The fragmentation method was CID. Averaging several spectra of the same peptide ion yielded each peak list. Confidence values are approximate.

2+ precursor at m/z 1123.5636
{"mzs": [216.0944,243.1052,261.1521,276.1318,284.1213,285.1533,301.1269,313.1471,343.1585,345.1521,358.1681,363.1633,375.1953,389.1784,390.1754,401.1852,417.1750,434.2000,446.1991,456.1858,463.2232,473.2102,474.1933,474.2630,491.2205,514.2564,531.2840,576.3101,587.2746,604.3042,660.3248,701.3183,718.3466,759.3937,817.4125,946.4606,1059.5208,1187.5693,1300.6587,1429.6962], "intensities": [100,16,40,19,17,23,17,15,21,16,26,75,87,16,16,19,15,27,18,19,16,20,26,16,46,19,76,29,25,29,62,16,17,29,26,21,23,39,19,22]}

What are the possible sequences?
TNFAGINVELGANWVEGVNGGK - high, 99%

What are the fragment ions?
261.15  y3 +GGK
375.20  y4 +N
474.26  y5 +V
531.28  y6 +G
660.32  y7 +E
759.39  y8 +V
1300.66  y13
1429.70  y14 +E
216.09  b2 +TN
363.16  b3 +F
434.20  b4 +A
491.22  b5 +G
604.30  b6 +I
718.35  b7 +N
817.41  b8 +V
946.46  b9 +E
358.17  y4-NH3
514.26  y6-NH3
345.15  b3-H2O
417.18  b4-NH3
473.21  b5-H2O
474.19  b5-NH3
587.27  b6-NH3
701.32  b7-NH3
463.22  a5
576.31  a6
243.11  int GAN
276.13  int FAG
285.15  int GIN
301.13  int NW
343.16  int NVE
390.18  int NFAG

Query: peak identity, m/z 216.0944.
m/z 216.0944: b2, the first 2 residues (TN), charge 1+.

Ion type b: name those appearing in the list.
b2, b3, b4, b5, b6, b7, b8 and b9.

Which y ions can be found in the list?
y3, y4, y5, y6, y7, y8, y13 and y14.

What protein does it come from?
Polyamine oxidase 1 (MPAO1, O64411), residues 75 to 96.